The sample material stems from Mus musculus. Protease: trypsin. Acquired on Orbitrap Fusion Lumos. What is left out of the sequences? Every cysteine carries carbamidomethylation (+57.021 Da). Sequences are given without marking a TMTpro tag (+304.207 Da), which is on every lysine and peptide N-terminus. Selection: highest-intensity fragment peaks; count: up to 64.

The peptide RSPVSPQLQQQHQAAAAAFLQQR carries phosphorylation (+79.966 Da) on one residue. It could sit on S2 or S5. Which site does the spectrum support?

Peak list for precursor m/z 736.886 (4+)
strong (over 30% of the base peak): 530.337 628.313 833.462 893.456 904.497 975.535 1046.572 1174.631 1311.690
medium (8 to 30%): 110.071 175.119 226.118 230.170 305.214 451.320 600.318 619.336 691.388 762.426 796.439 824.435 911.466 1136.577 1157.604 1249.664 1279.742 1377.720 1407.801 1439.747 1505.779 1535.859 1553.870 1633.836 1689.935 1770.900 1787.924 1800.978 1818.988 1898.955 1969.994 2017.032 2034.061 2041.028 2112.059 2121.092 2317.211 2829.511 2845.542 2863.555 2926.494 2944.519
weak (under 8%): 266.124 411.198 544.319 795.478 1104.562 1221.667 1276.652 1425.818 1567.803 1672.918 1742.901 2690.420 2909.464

Placement on S2 fits b2 at 628.313, b4 at 824.435 and y19 at 2121.092; placement on S5 does not. Localized to S2: RS[Phospho]PVSPQLQQQHQAAAAAFLQQR.

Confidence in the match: 99%
Assignments: y10 at 1046.572, y9 at 975.535, y11 at 1174.631, b5-H2O at 893.456, b2-H3PO4 at 530.337, y8 at 904.497, y7 at 833.462, y12 at 1311.690, b2 at 628.313, b7 at 1136.577, a4 at 796.439, immonium H at 110.071, b13 at 1898.955, y18 at 2034.061, b11 at 1633.836, b9 at 1377.720, y6 at 762.426, b8 at 1249.664, b11-H3PO4 at 1535.859, b10 at 1505.779, b4 at 824.435, y5 at 691.388, b14 at 1969.994, a2 at 600.318, y11-NH3 at 1157.604, b12 at 1770.900, b10-H3PO4 at 1407.801, b15 at 2041.028, y19 at 2121.092, prec at 2944.519, internal PQ at 226.118, y1 at 175.119, b9-H3PO4 at 1279.742, y21 at 2317.211, intact tag at 305.214, y13 at 1439.747, b13-H3PO4 at 1800.978, y18-NH3 at 2017.032, b5 at 911.466, b16 at 2112.059, b12-H3PO4 at 1672.918, a12 at 1742.901, internal QH at 266.124, y4 at 544.319, a8 at 1221.667, y14 at 1567.803